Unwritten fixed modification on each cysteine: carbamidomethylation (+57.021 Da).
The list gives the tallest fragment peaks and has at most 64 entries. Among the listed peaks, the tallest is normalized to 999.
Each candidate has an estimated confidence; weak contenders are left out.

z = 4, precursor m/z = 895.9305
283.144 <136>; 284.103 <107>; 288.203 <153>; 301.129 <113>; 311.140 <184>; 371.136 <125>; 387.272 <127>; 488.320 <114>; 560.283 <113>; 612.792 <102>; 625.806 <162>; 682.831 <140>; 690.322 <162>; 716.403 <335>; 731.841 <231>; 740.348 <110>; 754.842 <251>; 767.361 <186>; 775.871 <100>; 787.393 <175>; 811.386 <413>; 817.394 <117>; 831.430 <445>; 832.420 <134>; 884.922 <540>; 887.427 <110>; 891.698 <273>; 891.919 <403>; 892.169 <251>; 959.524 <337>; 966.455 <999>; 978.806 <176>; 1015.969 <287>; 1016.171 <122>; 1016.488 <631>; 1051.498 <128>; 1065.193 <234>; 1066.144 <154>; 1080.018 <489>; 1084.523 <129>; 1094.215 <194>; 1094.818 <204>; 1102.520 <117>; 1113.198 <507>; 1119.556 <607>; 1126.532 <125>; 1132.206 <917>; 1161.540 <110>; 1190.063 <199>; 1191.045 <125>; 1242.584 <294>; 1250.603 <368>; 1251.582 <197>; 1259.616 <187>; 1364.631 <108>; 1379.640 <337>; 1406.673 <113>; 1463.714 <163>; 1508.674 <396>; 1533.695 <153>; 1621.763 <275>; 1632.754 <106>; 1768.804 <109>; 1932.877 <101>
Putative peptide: WGGSFIRPEATGYGAVYFLEEMCKDNNTVIR
Probability: 99%
Mods: only the fixed ones; Elemental formula: C160H238N42O48S2; Calculated monoisotopic mass: 3579.6915 Da; Matched intensity: 75%; Bond coverage: 23 of 30; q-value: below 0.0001; Stretches of unproven order: I6-T11, I30-R31
Ions assigned: 966.46 -> y15++, 1132.21 -> y30+++, 1119.56 -> y9, 884.92 -> y14++, 1113.20 -> y29+++, 1080.02 -> y18++, 831.43 -> y7, 811.39 -> y13++, 1508.67 -> y12, 1250.60 -> y10, 959.52 -> y8, 1379.64 -> y11, 716.40 -> y6, 1242.58 -> b12-NH3, 1015.97 -> y16++, 1621.76 -> y13, 754.84 -> y12++, 1065.19 -> y27+++, 731.84 -> b14-NH3++, 1190.06 -> y20++, 1094.22 -> y28+++, 1259.62 -> b12, 767.36 -> b15-NH3++, 311.14 -> int(YF), 787.39 -> b7-NH3, 690.32 -> y11++, 625.81 -> y10++, 1533.70 -> b15-NH3, 288.20 -> y2, 283.14 -> int(YF-CO), 1084.52 -> b10-NH3, 1051.50 -> y17++, 387.27 -> y3, 1016.17 -> y26+++, 1102.52 -> y9-NH3, 488.32 -> y4, 560.28 -> y9++, 301.13 -> b3, 1161.54 -> y19++, 740.35 -> b14++, 1768.80 -> y14, 1632.75 -> b16-NH3, 775.87 -> b15++

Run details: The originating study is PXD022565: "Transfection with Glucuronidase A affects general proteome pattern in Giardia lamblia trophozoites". The specimen is from Giardia duodenalis assemblage B. Sample details: strain: WBC6; material: trophozoites; genotype: wild type (untransfected); medium: modified TYI-S-33. Proteins were proteolysed with trypsin. Precursors were fragmented using HCD; instrument: Q Exactive HF.